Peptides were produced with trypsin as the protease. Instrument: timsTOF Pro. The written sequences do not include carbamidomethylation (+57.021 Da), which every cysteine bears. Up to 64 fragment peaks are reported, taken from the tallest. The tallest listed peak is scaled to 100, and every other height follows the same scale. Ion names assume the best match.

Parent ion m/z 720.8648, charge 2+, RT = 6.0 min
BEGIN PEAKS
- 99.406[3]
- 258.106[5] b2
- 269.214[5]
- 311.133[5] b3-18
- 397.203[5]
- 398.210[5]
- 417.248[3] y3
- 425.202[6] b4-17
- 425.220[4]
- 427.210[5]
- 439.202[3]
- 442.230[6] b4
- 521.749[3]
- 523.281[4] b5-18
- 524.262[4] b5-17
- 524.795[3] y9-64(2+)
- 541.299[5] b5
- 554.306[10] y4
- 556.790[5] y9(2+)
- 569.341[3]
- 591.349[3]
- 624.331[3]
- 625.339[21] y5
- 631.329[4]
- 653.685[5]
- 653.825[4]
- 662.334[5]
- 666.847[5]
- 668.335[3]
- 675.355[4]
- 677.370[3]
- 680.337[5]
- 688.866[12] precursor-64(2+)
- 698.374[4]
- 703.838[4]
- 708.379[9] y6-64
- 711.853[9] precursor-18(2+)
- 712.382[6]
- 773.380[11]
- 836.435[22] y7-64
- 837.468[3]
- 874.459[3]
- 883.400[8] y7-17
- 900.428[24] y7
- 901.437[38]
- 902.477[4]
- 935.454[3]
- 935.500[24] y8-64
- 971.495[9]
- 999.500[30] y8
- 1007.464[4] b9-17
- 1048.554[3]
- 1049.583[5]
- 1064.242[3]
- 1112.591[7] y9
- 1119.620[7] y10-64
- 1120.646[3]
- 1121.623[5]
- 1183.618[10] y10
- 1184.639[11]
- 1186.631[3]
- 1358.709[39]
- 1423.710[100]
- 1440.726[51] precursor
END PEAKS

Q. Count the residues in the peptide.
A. Residue count: 12.

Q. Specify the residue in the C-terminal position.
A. Arginine, written R.

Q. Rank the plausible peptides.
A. QEALVQM[+15.9949]AHLER
Reliability: almost certain
Runners-up: none

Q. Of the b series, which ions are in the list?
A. b2, b4 and b5.

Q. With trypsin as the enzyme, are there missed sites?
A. No missed sites.

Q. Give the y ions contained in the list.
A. y3, y4, y5, y7, y8, y9 and y10.